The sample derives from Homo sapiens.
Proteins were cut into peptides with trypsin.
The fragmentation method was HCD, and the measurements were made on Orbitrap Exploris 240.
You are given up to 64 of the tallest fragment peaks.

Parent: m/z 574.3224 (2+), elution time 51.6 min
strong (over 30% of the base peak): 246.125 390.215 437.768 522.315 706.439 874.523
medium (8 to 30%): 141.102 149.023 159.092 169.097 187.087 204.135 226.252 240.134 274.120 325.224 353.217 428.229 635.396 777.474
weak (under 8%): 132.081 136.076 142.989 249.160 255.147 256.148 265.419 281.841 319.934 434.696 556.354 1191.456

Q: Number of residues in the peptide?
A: Residues: 10.

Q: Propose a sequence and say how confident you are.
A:
1. SWPAAIPHLR [very high]

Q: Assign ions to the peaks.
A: 141.102 [internal PA-CO], 159.092 [imm W], 169.097 [internal PA], 240.134 [internal PAA], 246.125 [a2+], 274.120 [b2+], 353.217 [internal PAAI], 437.768 [y8++], 522.315 [y4+], 635.396 [y5+], 706.439 [y6+], 777.474 [y7+], 874.523 [y8+]

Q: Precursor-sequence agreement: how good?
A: Error +0.4 ppm vs. calculated m/z 574.3222.

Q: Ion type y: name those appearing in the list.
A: y4, y5, y6, y7 and y8.

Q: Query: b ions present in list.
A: b2.

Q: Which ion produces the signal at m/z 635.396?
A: Ion y5+ is the peak at m/z 635.396: the last 5 residues (IPHLR), charge 1+.